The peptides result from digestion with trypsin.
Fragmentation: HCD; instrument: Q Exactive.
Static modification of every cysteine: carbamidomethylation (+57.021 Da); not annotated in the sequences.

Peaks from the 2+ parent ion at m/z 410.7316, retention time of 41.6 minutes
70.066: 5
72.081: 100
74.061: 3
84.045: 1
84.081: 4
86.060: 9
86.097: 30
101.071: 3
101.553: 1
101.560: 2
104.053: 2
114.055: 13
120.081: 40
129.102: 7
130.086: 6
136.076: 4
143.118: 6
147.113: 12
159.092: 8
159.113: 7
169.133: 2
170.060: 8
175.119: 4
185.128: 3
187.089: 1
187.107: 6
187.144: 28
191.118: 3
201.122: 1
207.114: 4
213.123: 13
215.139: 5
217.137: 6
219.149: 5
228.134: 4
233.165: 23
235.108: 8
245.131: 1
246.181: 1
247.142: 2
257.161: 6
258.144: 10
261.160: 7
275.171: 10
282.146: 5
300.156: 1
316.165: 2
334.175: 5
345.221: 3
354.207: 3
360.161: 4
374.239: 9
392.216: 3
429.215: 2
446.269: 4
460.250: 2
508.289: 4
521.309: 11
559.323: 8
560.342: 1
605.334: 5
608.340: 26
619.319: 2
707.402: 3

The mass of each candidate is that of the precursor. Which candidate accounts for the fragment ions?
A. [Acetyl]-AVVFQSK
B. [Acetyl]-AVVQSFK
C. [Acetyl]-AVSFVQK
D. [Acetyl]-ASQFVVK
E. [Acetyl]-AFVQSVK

The answer is C, [Acetyl]-AVSFVQK.

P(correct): 99%
Identified fragments: 72.081 (Imm-V); 84.045 (Imm-Q-NH3); 84.081 (Imm-K-NH3); 86.060 (a1); 101.071 (Imm-Q); 114.055 (b1); 120.081 (Imm-F); 129.102 (y1-H2O); 130.086 (y1-NH3); 147.113 (y1); 159.113 (internal-VS-CO); 185.128 (a2); 187.107 (internal-VS); 207.114 (internal-SF-CO); 213.123 (b2); 219.149 (internal-FV-CO); 228.134 (internal-VQ); 235.108 (internal-SF); 247.142 (internal-FV); 257.161 (y2-H2O); 258.144 (y2-NH3); 261.160 (y4++); 275.171 (y2); 282.146 (b3-H2O); 300.156 (b3); 316.165 (internal-VSF-H2O); 334.175 (internal-VSF); 354.207 (y6++); 374.239 (y3); 429.215 (b4-H2O); 521.309 (y4); 608.340 (y5); 707.402 (y6)